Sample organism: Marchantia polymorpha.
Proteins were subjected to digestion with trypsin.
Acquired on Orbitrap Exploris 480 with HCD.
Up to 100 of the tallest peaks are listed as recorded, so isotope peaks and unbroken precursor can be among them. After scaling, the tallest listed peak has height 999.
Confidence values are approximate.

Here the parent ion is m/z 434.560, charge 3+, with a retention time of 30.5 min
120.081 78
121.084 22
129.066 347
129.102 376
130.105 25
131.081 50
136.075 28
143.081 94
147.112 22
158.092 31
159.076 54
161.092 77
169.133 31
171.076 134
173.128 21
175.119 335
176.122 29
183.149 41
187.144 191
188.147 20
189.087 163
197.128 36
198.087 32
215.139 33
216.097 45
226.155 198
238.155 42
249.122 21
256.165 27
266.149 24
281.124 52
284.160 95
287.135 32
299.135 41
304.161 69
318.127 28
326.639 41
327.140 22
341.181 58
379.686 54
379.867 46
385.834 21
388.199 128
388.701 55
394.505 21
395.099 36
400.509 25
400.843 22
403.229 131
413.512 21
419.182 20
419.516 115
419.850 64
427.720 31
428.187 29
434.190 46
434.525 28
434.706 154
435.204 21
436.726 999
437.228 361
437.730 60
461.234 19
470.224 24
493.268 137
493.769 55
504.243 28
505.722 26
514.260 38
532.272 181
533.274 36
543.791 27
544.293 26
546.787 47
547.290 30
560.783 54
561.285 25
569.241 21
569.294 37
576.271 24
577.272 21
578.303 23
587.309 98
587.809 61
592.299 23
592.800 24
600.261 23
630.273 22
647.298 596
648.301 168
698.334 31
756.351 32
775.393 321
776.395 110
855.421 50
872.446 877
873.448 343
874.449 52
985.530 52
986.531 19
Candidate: GASTLPKDEVER
Probability correct: 99%
Chemical formula: C54H92N16O21
Measured neutral mass: 1300.658 Da
Termini: one end was not made by the enzyme
Residues whose order the peaks leave open: G1-A2
Peak labels: {"129.07": "b2", "131.08": "int(AS-CO)", "158.09": "y1-NH3", "159.08": "int(AS)", "161.09": "int(ST-CO)", "171.08": "int(ST-H2O)", "175.12": "y1", "176.12": "y1 isotope", "187.14": "int(TL-CO)", "188.15": "int(TL-CO) isotope", "189.09": "int(ST)", "197.13": "int(TL-H2O)", "198.09": "b3-H2O", "215.14": "int(TL)", "216.10": "b3", "226.16": "int(PK)", "287.14": "y2-NH3", "299.14": "b4-H2O", "304.16": "y2", "341.18": "int(PKD)", "379.69": "y6-NH3++", "388.20": "y6++", "388.70": "y6++ isotope", "403.23": "y3", "427.72": "y7-H2O++", "436.73": "y7++", "437.23": "y7++ isotope", "437.73": "y7++ 2nd isotope", "470.22": "int(PKDE)", "493.27": "y8++", "493.77": "y8++ isotope", "514.26": "y4-H2O", "532.27": "y4", "533.27": "y4 isotope", "543.79": "y9++", "544.29": "y9++ isotope", "569.29": "int(PKDEV)", "578.30": "y10-H2O++", "587.31": "y10++", "587.81": "y10++ isotope", "630.27": "y5-NH3", "647.30": "y5", "648.30": "y5 isotope", "698.33": "int(PKDEVE)", "775.39": "y6", "776.40": "y6 isotope", "855.42": "y7-NH3", "872.45": "y7", "873.45": "y7 isotope", "874.45": "y7 2nd isotope", "985.53": "y8", "986.53": "y8 isotope"}